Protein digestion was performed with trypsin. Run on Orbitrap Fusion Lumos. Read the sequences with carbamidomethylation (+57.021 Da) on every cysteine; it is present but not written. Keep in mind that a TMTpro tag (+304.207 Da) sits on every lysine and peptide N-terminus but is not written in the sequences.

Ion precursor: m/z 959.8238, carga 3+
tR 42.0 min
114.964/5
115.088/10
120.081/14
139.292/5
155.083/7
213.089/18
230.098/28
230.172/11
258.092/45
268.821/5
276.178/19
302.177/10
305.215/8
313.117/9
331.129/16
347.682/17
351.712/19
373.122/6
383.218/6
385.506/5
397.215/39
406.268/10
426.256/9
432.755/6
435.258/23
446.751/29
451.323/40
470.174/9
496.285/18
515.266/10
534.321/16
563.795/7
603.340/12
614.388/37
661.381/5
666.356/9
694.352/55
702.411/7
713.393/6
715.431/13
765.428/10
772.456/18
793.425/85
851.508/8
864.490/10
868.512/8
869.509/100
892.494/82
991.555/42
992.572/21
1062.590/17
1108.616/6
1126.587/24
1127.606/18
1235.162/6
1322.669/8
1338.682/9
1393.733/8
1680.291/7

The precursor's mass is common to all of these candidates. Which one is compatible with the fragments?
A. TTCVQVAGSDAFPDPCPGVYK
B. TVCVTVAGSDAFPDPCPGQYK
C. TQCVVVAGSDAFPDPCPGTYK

Choice C, TQCVVVAGSDAFPDPCPGTYK.

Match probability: 99%
Fragment annotation:
y1	451.323
y2	614.388
y3	715.431
y4	772.456
y5	869.509
y5^2	435.258
y6^2	515.266
y7	1126.587
y7^2	563.795
y9	1338.682
b1	406.268
b2	534.321
b3	694.352
b4	793.425
b5	892.494
b6	991.555
b7	1062.590
y5-18	851.508
y5-18^2	426.256
a3	666.356
a4	765.428
internal PG	155.083
internal PD	213.089
internal PC-28	230.098
internal PC	258.092
internal AGSD	331.129
internal DPC	373.122
internal PDPC	470.174
Imm-F	120.081
whole tag	305.215